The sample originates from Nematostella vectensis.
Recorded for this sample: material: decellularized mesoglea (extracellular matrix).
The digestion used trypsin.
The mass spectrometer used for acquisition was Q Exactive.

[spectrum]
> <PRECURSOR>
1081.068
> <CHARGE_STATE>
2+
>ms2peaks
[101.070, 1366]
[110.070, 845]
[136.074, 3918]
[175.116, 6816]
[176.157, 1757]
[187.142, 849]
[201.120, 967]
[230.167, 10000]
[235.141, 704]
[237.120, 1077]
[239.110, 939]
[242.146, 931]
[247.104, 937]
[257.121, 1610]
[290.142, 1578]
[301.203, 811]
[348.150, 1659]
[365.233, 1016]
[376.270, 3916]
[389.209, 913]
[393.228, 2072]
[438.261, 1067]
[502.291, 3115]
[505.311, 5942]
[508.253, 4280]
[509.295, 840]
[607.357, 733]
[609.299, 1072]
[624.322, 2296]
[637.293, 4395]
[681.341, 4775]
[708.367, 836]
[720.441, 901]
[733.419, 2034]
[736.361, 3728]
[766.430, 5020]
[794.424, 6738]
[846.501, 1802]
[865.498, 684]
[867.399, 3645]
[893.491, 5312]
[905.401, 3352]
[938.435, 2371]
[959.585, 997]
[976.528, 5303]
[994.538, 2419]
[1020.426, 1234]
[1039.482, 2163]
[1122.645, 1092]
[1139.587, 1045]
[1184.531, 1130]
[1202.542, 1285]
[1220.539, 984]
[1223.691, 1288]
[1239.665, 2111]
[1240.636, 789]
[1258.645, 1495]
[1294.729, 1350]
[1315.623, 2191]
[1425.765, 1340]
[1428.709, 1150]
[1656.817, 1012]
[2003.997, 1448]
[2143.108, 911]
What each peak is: 376.270 is y1 +K(tmt), 505.311 is y2 +E, 733.419 is y4 +LD, 846.501 is y5 +L, 959.585 is y6 +L, 1122.645 is y7 +Y, 1223.691 is y8 +T, 1294.729 is y9 +A, 1425.765 is y10 +M, 393.228 is b1 +(tmt)-Y, 508.253 is b2 +D, 637.293 is b3 +E, 736.361 is b4 +V, 867.399 is b5 +M, 938.435 is b6 +A, 1039.482 is b7 +T, 1202.542 is b8 +Y, 1315.623 is b9 +L, 1428.709 is b10 +L, 1656.817 is b12 +LD, 1184.531 is b8-H2O, 365.233 is a1, 609.299 is a3, 708.367 is a4, 136.074 is immonium Y, 230.167 is whole tag
Candidates:
1. (tmt)-YDEVMATYLLLDEK(tmt) (90%)
Calculated monoisotopic mass: 2160.1430 Da; Backbone bonds with an ion: 12 of 13; Species: Nematostella vectensis